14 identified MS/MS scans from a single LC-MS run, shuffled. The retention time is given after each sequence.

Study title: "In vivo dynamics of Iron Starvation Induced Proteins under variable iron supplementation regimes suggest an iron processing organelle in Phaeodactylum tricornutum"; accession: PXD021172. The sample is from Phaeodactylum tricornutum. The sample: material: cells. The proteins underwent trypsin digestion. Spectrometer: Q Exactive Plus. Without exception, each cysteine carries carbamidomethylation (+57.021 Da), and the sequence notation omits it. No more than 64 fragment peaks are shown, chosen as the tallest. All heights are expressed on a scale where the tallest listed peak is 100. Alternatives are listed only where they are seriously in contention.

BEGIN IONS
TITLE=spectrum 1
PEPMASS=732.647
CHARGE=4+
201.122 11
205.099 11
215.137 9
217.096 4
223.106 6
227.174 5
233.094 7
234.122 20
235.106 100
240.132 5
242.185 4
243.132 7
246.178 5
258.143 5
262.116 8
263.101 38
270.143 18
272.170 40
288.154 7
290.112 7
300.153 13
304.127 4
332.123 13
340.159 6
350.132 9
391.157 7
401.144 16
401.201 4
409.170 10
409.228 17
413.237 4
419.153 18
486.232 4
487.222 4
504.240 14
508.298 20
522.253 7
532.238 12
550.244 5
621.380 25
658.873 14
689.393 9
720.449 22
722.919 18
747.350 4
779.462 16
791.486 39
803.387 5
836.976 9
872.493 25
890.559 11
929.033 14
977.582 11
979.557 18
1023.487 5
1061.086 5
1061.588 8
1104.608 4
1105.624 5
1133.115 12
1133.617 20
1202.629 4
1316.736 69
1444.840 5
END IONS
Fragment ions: y2 = 272.17, y3 = 409.23, y4 = 508.30, y5 = 621.38, y6 = 720.45, y7 = 791.49, y8 = 890.56, y9 = 977.58, y12 = 1316.74, y12++ = 658.87, y13 = 1444.84, y13++ = 722.92, y14++ = 779.46, y15++ = 836.98, y16++ = 872.49, y17++ = 929.03, y18++ = 979.56, y19++ = 1061.09, y20++ = 1104.61, y21++ = 1133.12, b2 = 263.10, b3 = 350.13, b5 = 550.24, b3-H2O = 332.12, b4-H2O = 419.15, b5-H2O = 532.24, a2 = 235.11, a5 = 522.25, int(SL) = 201.12, int(TL) = 215.14, int(LL) = 227.17, int(LGS-H2O) = 240.13, int(IK) = 242.19, int(LGS) = 258.14, int(SSL-H2O) = 270.14, int(SSL) = 288.15, int(LAD) = 300.15, int(PNQ) = 340.16, int(TLAD) = 401.20, int(GSYT) = 409.17, int(LADI) = 413.24, y19++ iso1 = 1061.59, y21++ iso1 = 1133.62
Interpretation: DFSSLLGSYTLADIKPNQSVAVLVHPR, 0.99
RT: 73.2 min

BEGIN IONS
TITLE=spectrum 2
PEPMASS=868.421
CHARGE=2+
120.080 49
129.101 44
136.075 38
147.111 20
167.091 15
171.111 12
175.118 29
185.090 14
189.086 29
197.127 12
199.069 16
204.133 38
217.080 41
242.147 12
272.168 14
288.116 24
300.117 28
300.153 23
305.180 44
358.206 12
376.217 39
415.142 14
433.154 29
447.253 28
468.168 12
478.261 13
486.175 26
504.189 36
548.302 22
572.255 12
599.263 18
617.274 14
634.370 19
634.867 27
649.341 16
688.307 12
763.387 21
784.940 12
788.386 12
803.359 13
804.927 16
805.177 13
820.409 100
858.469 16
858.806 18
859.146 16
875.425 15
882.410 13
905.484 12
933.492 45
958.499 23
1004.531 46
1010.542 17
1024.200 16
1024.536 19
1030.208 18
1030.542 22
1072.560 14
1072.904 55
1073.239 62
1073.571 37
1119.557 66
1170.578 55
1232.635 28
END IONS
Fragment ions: y1 = 147.11, y2 = 204.13, y3 = 305.18, y4 = 376.22, y5 = 447.25, y6 = 548.30, y7 = 649.34, y8 = 763.39, y9 = 820.41, y10 = 933.49, y11 = 1004.53, y12 = 1119.56, y13 = 1232.64, b2 = 217.08, b4 = 433.15, b5 = 504.19, b6 = 617.27, y1-H2O = 129.10, y4-H2O = 358.21, b2-H2O = 199.07, b3-H2O = 300.12, b4-H2O = 415.14, b5-H2O = 486.18, b6-H2O = 599.26, a2 = 189.09, int(LG) = 171.11, int(ALG) = 242.15, int(TDA) = 288.12, int(DAL) = 300.15
Interpretation: DTTDALDALGNTTAATGK, 0.99
RT: 50.0 min

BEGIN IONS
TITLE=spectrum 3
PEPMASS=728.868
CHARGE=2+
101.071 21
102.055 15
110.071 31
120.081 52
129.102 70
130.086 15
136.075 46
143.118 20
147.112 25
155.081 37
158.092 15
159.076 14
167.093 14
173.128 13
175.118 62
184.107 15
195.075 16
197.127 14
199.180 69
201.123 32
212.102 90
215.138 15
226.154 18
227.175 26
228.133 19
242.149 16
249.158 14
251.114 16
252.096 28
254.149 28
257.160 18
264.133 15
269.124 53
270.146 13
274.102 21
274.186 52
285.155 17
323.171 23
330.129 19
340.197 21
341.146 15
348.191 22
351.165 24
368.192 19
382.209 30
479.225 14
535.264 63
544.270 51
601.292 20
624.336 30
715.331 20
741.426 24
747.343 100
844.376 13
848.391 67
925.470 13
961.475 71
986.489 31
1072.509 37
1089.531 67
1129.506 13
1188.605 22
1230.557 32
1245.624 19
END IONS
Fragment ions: y1 = 175.12, y4 = 535.26, y6 = 747.34, y7 = 848.39, y8 = 961.48, y9 = 1089.53, y10 = 1188.61, y11 = 1245.62, b2 = 212.10, b3 = 269.12, b4 = 368.19, y1-NH3 = 158.09, y9-NH3 = 1072.51, b2-NH3 = 195.08, b3-H2O = 251.11, b3-NH3 = 252.10, b4-NH3 = 351.17, b5-NH3 = 479.23, a2 = 184.11, a4 = 340.20, int(PG) = 155.08, int(LT-H2O) = 197.13, int(LT) = 215.14, int(VQ) = 228.13, int(QL) = 242.15, int(PGV) = 254.15, int(GVQ) = 285.16, int(PGVQ) = 382.21, imm(Q) = 101.07
Interpretation: NPGVQLTPDLCSR, 0.90
Another precursor seems to contribute: LITGDLENPDDVR, charge 2, m/z 728.87; its peaks: b2 = 227.18, y2 = 274.19, y5 = 601.29, y6 = 715.33, y7 = 844.38, y10 = 1129.51, y11 = 1230.56
RT: 41.9 min

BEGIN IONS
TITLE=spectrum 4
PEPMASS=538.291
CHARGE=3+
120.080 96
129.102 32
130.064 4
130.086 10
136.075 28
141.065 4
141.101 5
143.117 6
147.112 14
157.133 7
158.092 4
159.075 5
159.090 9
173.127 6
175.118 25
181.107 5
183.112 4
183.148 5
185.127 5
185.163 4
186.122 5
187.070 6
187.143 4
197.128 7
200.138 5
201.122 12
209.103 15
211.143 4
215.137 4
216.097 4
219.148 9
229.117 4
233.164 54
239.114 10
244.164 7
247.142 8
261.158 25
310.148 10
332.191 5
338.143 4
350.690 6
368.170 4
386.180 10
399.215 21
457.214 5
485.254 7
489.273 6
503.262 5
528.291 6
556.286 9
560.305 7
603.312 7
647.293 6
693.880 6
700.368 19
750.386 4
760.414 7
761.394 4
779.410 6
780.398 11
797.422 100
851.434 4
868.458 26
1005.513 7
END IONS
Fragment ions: y1 = 175.12, y5 = 489.27, y6 = 603.31, y7 = 700.37, y7++ = 350.69, y8 = 797.42, y8++ = 399.22, y9 = 868.46, y10 = 1005.51, y10++ = 503.26, y14++ = 750.39, b2 = 261.16, y1-NH3 = 158.09, y8-H2O = 779.41, y8-NH3 = 780.40, y9-NH3 = 851.43, a2 = 233.16, int(HA-CO) = 181.11, int(HA) = 209.10, int(FV-CO) = 219.15, int(TH) = 239.11, int(FV) = 247.14, int(THA) = 310.15, int(FTH-H2O) = 368.17, int(FTH) = 386.18, int(FTHA) = 457.21, imm(F) = 120.08
Interpretation: LFVFTHAPPNGSGLR, 0.99
RT: 42.7 min

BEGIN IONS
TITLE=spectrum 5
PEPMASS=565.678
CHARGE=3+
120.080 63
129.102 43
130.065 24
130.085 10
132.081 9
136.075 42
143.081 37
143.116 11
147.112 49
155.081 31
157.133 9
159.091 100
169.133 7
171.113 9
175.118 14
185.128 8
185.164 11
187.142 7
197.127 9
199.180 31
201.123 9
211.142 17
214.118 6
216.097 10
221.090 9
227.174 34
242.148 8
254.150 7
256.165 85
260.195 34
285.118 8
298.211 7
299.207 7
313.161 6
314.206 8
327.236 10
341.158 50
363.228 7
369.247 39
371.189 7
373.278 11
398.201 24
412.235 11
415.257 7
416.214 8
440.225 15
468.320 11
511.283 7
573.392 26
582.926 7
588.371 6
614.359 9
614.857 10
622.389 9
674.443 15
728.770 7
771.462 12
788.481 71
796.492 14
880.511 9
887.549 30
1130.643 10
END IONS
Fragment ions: y1 = 147.11, y2 = 260.20, y3 = 373.28, y3++ = 187.14, y5 = 573.39, y6 = 674.44, y7 = 788.48, y8 = 887.55, y10 = 1130.64, y11++ = 614.36, b2 = 143.08, b3 = 256.17, b4 = 369.25, b5 = 468.32, b7 = 622.39, y1-H2O = 129.10, y1-NH3 = 130.09, y7-NH3 = 771.46, int(PG) = 155.08, int(AL-CO) = 157.13, int(VP-CO) = 169.13, int(AL) = 185.13, int(VP) = 197.13, int(LL-CO) = 199.18, int(SI) = 201.12, int(VN) = 214.12, int(NT) = 216.10, int(LL) = 227.17, int(VPG) = 254.15, int(ALL) = 298.21, int(SIL) = 314.21, int(PGW) = 341.16, int(NTSI) = 416.21, int(VPGW) = 440.23, imm(W) = 159.09, y11++ iso1 = 614.86
Interpretation: AALLVPGWVNTSILLK, 0.99
RT: 78.6 min

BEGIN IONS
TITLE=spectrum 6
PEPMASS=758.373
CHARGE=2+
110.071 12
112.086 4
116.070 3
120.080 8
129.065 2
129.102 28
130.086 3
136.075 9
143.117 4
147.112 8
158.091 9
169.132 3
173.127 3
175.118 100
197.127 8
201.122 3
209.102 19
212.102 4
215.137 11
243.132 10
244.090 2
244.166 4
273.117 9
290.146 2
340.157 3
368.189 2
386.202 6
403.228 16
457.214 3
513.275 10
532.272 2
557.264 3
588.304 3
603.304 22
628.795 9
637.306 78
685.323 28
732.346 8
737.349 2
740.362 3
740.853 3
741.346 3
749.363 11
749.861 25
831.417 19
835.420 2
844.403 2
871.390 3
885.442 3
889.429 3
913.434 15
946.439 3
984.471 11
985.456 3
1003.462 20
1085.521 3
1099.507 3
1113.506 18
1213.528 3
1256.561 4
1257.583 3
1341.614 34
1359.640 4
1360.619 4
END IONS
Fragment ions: y1 = 175.12, y2 = 290.15, y3 = 403.23, y4 = 532.27, y5 = 603.30, y6 = 732.35, y7 = 831.42, y8 = 946.44, y9 = 1003.46, y11++ = 637.31, b2 = 243.13, b4 = 513.28, b6 = 685.32, b8 = 913.43, b8++ = 457.21, b9 = 984.47, b10 = 1113.51, b10++ = 557.26, b12 = 1341.61, y1-NH3 = 158.09, y2-NH3 = 273.12, y3-NH3 = 386.20, y9-H2O = 985.46, y11-NH3 = 1256.56, y11-NH3++ = 628.80, a2 = 215.14, a8 = 885.44, a10 = 1085.52, precursor-H2O++ = 749.36, precursor-NH3++ = 749.86, int(EN) = 244.09, imm(R-NH3) = 112.09
Interpretation: IENRGDVEAELDR, 0.99
RT: 25.6 min

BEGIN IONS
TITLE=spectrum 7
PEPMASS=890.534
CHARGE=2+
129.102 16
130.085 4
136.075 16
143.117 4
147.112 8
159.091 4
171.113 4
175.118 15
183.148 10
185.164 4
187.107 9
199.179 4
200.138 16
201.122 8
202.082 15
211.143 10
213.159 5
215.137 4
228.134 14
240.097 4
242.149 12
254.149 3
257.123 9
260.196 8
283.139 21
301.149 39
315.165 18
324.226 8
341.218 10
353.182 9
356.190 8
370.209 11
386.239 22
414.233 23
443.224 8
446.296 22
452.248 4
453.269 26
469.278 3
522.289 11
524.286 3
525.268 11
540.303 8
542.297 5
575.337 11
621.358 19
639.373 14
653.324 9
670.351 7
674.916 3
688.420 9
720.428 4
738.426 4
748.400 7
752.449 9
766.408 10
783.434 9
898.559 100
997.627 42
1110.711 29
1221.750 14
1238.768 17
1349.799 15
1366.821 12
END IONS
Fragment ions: y1 = 147.11, y2 = 260.20, y4 = 446.30, y5 = 575.34, y6 = 688.42, y8 = 898.56, y9 = 997.63, y10 = 1110.71, y11 = 1238.77, y12 = 1366.82, b2 = 187.11, b3 = 301.15, b4 = 414.23, b6 = 670.35, b7 = 783.43, y1-H2O = 129.10, y1-NH3 = 130.09, y11-NH3 = 1221.75, y12-NH3 = 1349.80, y12-H2O++ = 674.92, b3-H2O = 283.14, b5-H2O = 524.29, b5-NH3 = 525.27, b6-NH3 = 653.32, b7-NH3 = 766.41, a4 = 386.24, int(PL-CO) = 183.15, int(LV-CO) = 185.16, int(NL-CO) = 200.14, int(SN) = 202.08, int(PL) = 211.14, int(LV) = 213.16, int(NL) = 228.13, int(LQ) = 242.15, int(QQ) = 257.12, int(SNL) = 315.17, int(PLL) = 324.23, int(QLV) = 341.22, int(NLQ) = 356.19, int(LQQ) = 370.21, int(SNLQ) = 443.22, int(PLLE) = 453.27, int(QQLV) = 469.28, int(PLLES) = 540.30, int(PLLESV) = 639.37
Interpretation: VSNLQQLVPLLESVIK, 0.99
RT: 87.8 min

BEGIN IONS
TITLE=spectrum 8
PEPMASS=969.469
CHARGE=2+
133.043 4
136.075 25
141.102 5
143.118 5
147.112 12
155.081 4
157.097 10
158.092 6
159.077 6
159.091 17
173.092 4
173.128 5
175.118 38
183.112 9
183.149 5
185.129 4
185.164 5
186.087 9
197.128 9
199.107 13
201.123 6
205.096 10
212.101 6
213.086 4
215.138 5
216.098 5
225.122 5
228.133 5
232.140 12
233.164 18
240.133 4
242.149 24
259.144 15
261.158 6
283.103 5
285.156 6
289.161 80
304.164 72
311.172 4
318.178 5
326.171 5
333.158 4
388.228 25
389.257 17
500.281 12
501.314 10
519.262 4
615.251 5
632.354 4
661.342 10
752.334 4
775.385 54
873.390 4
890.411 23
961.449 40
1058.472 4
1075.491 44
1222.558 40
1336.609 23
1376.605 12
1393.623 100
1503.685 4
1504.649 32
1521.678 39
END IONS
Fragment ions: y1 = 175.12, y2 = 232.14, y3 = 289.16, y4 = 388.23, y5 = 501.31, y6 = 661.34, y7 = 775.39, y8 = 890.41, y9 = 961.45, y10 = 1075.49, y11 = 1222.56, y12 = 1336.61, y13 = 1393.62, y14 = 1521.68, b2 = 157.10, b3 = 304.16, y1-NH3 = 158.09, y8-NH3 = 873.39, y10-NH3 = 1058.47, y13-NH3 = 1376.61, y14-NH3 = 1504.65, y14-H2O++ = 752.33, int(QG) = 186.09, int(GF) = 205.10, int(FI-CO) = 233.16, int(IQ) = 242.15, int(FI) = 261.16, int(GFI) = 318.18, imm(C(cam)) = 133.04
Interpretation: VGFIQGNFNADNCLVGGR, 0.99
RT: 56.8 min

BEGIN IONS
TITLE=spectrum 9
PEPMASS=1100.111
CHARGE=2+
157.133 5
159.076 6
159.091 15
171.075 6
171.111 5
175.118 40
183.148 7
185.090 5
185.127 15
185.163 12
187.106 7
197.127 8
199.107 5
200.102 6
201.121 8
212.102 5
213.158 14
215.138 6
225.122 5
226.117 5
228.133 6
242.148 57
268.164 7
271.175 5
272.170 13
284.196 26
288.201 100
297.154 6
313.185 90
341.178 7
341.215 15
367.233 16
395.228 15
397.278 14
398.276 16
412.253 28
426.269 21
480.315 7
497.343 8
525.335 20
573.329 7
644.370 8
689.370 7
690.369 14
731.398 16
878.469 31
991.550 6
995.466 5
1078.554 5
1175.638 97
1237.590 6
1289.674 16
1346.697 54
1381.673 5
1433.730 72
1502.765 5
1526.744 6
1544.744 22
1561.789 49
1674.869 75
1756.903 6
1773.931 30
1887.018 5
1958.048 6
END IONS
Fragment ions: y1 = 175.12, y2 = 288.20, y5 = 573.33, y6 = 644.37, y7 = 731.40, y8 = 878.47, y9 = 991.55, y11 = 1175.64, y12 = 1289.67, y13 = 1346.70, y14 = 1433.73, y15 = 1561.79, y16 = 1674.87, y17 = 1773.93, y18 = 1887.02, y19 = 1958.05, b2 = 242.15, b3 = 313.19, b4 = 426.27, b5 = 525.34, y2-NH3 = 271.18, y17-NH3 = 1756.90, b2-NH3 = 225.12, a4 = 398.28, a5 = 497.34, int(AL-CO) = 157.13, int(SA) = 159.08, int(GL) = 171.11, int(PS) = 185.09, int(AL) = 185.13, int(LV-CO) = 185.16, int(QA) = 200.10, int(SI) = 201.12, int(NP) = 212.10, int(LV) = 213.16, int(ALV) = 284.20, int(VLQ) = 341.22, int(ALVL) = 397.28, int(QALV) = 412.25
Interpretation: LQALVLQSGNPSIFSAGLDLR, 0.99
RT: 75.2 min

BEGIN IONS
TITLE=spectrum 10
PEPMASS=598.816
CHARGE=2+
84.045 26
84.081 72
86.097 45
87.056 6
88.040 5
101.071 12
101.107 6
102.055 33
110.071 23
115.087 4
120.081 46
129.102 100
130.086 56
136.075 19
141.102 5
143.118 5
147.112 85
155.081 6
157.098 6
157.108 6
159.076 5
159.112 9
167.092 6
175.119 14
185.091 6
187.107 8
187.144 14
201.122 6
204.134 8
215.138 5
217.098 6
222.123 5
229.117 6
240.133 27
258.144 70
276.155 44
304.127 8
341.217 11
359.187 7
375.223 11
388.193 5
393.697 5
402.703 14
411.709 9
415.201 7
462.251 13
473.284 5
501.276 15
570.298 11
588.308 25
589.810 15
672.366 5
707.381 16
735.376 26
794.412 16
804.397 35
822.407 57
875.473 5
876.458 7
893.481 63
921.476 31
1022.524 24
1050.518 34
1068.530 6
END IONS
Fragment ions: y1 = 147.11, y2 = 276.16, y3 = 375.22, y4 = 462.25, b4 = 388.19, b5 = 501.28, b6 = 588.31, b7 = 735.38, b8 = 822.41, b8++ = 411.71, b9 = 921.48, b10 = 1050.52, y1-H2O = 129.10, y1-NH3 = 130.09, y2-H2O = 258.14, b6-H2O = 570.30, b7-H2O++ = 359.19, b8-H2O = 804.40, b8-H2O++ = 402.70, a5 = 473.28, a7 = 707.38, a8 = 794.41, a9 = 893.48, a10 = 1022.52, precursor-H2O++ = 589.81, int(SV-CO) = 159.11, int(SV) = 187.11, int(SI) = 201.12, int(VE) = 229.12, imm(E-H2O) = 84.05, imm(K-NH3) = 84.08, imm(L/I) = 86.10, imm(K) = 101.11, imm(E) = 102.06, imm(F) = 120.08
Interpretation: RSGSISFSVEK, 0.99
RT: 23.0 min

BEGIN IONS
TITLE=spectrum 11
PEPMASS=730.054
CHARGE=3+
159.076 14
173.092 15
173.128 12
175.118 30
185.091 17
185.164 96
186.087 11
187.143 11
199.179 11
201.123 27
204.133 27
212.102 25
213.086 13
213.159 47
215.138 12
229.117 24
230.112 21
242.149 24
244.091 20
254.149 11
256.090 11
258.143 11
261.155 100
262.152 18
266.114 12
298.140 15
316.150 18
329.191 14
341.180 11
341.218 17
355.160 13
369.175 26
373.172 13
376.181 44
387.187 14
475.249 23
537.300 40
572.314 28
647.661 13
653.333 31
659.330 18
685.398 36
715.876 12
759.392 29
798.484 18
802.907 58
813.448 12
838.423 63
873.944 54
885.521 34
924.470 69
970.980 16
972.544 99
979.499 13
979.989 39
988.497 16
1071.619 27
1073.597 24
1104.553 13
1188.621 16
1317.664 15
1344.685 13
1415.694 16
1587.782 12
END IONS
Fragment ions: y2 = 204.13, y3 = 261.16, y4 = 376.18, y5 = 475.25, y10 = 1073.60, y10++ = 537.30, y11 = 1188.62, y12 = 1317.66, y12++ = 659.33, y13++ = 715.88, y14++ = 759.39, y15++ = 802.91, y16++ = 838.42, y17++ = 873.94, y18++ = 924.47, y19++ = 988.50, b2 = 213.16, b3 = 341.22, y15-NH3 = 1587.78, y19-H2O++ = 979.50, y19-NH3++ = 979.99, a2 = 185.16, int(AS) = 159.08, int(TA) = 173.09, int(SI-CO) = 173.13, int(SI) = 201.12, int(QT-H2O) = 212.10, int(DL) = 229.12, int(QT) = 230.11, int(LQ) = 242.15
Interpretation: VLQTAASSIEDLRSEIVDGGK, 0.99
RT: 58.0 min

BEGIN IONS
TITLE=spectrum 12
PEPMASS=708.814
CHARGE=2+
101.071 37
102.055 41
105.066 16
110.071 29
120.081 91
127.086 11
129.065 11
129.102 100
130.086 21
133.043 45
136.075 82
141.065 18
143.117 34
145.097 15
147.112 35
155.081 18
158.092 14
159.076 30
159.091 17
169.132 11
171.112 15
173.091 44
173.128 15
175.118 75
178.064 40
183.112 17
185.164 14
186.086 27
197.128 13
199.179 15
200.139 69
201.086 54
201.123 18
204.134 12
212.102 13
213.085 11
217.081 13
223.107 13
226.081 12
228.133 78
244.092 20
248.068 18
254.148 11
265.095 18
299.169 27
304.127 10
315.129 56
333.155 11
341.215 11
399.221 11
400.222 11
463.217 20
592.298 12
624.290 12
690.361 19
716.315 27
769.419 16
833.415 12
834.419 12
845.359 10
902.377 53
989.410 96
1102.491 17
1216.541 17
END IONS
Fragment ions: y1 = 175.12, y5 = 716.32, y6 = 845.36, y7 = 902.38, y8 = 989.41, y9 = 1102.49, y10 = 1216.54, b2 = 201.09, b3 = 315.13, y1-NH3 = 158.09, a2 = 173.09, imm(E) = 102.06, imm(F) = 120.08, imm(C(cam)) = 133.04
Interpretation: AENLSGECSFFR, 0.99
RT: 44.4 min

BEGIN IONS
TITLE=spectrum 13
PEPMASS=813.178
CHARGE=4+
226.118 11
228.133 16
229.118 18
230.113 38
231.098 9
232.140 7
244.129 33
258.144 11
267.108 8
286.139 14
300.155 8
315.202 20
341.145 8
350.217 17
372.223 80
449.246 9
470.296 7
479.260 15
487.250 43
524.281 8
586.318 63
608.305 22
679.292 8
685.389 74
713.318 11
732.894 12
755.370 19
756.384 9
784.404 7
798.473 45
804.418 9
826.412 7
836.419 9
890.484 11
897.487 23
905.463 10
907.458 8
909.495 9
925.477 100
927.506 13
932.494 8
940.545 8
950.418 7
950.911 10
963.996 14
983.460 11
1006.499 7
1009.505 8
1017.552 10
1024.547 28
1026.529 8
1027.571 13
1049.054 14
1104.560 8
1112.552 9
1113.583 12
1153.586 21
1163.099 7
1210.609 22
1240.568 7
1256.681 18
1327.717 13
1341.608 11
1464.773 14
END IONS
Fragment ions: y3 = 315.20, y4 = 372.22, y5 = 487.25, y5++ = 244.13, y6 = 586.32, y7 = 685.39, y8 = 798.47, y10 = 1027.57, y13 = 1256.68, y14 = 1327.72, y15 = 1464.77, y15++ = 732.89, y18++ = 890.48, y19++ = 964.00, y21++ = 1049.05, y22++ = 1113.58, y23++ = 1163.10, b3 = 350.22, b4 = 479.26, b5 = 608.31, b6 = 755.37, b8 = 925.48, b9 = 1024.55, b10 = 1153.59, b11 = 1210.61, y9-NH3 = 909.50, y22-H2O++ = 1104.56, b8-H2O = 907.46, a8 = 897.49, int(GPA) = 226.12, int(VE) = 229.12, int(TQ) = 230.11, int(HE) = 267.11, int(VEG) = 286.14, int(EGL) = 300.16, int(DGPA) = 341.15
Interpretation: VLHEEFGIVEGLM[+15.9949]TTIHAGTATQLVVDGPAK, 0.99
RT: 64.0 min

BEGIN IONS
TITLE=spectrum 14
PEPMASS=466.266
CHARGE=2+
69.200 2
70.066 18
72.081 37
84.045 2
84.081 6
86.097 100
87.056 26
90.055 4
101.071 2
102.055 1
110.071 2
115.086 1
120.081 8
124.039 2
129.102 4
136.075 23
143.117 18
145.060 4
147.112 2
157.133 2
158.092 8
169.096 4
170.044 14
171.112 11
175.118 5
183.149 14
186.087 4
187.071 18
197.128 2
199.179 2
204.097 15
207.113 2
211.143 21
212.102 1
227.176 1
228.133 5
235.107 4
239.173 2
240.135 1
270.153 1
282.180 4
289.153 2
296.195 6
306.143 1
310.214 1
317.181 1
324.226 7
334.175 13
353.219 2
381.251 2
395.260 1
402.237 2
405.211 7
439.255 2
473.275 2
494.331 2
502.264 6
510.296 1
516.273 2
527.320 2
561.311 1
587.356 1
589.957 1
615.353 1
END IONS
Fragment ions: y1 = 90.06, y2 = 204.10, y3 = 317.18, y5 = 527.32, b2 = 171.11, b3 = 334.18, b4 = 405.21, b5 = 502.26, b6 = 615.35, y2-H2O = 186.09, y2-NH3 = 187.07, y5-NH3 = 510.30, a2 = 143.12, a6 = 587.36, int(AP) = 169.10, int(PL-CO) = 183.15, int(LL-CO) = 199.18, int(AY-CO) = 207.11, int(PL) = 211.14, int(LL) = 227.18, int(LN) = 228.13, int(AY) = 235.11, int(APL) = 282.18, int(AYA) = 306.14, int(PLL) = 324.23, imm(P) = 70.07, imm(V) = 72.08, imm(L/I) = 86.10, imm(N) = 87.06, imm(Y) = 136.08
Interpretation: VAYAPLLNA, 0.99
RT: 60.4 min